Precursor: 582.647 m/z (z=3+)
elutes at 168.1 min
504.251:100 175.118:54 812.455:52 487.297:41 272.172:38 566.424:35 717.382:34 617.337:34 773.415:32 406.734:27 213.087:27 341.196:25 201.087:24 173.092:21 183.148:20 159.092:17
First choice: FENLMIVSPDIGGVVR (90%)
Molecular formula: C78H128N20O23S
Calculated mass: 1744.9182 Da
Share of listed intensity explained: 34%
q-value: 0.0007
Protein's organism: Pseudomonas aeruginosa
Identified fragments: y1 175.118, internal-PD 213.087, y8^2 406.734, y5 487.297, y8 812.455

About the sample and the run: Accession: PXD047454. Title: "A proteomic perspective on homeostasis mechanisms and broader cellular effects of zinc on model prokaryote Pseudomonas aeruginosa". The origin of the sample is Pseudomonas aeruginosa PAO1. The sample: material: cells; medium: M9 minimal medium; time: 16 h (mid-log phase). The protein sample was treated with trypsin for digestion. Spectrometer: Q Exactive.